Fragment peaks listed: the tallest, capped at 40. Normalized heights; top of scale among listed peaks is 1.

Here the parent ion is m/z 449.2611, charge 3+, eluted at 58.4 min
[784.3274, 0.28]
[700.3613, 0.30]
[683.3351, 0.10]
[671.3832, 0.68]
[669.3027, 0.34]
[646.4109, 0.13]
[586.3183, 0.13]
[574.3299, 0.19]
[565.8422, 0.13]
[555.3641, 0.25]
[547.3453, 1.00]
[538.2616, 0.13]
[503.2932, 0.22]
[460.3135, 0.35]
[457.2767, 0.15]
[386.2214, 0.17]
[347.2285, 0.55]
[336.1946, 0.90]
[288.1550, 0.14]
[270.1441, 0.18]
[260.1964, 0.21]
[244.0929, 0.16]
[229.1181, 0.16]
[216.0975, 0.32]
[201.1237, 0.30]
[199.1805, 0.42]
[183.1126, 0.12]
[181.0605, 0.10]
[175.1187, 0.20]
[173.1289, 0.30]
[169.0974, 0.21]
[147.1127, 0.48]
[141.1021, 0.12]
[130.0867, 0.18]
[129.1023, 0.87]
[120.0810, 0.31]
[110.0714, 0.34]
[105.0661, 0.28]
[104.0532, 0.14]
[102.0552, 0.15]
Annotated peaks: 147.1127 (y1 +K); 260.1964 (y2 +L); 347.2285 (y3 +S); 460.3135 (y4 +I); 547.3453 (y5 +S); 646.4109 (y6 +V); 565.8422 (y10++); 216.0975 (b2 +SQ); 457.2767 (b4 +KI); 586.3183 (b5 +E); 700.3613 (b6 +N); 129.1023 (y1-H2O); 130.0867 (y1-NH3); 683.3351 (b6-NH3); 270.1441 (internal SIS-H2O); 288.1550 (internal SIS); 102.0552 (E immonium)
Potential peptides:
1) SQKIENVSISLK (99%)
PTMs: none; Elemental formula: C58H104N16O20; Monoisotopic mass: 1344.7613 Da; Error: +0.1 ppm; Share of listed intensity explained: 46%; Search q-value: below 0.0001; Species: Nematostella vectensis; Neutral mass: 1344.761 Da

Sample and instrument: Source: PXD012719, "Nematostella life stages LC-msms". The sample under study is from Nematostella vectensis. Enzyme used for proteolysis: trypsin. Setup: Q Exactive, HCD.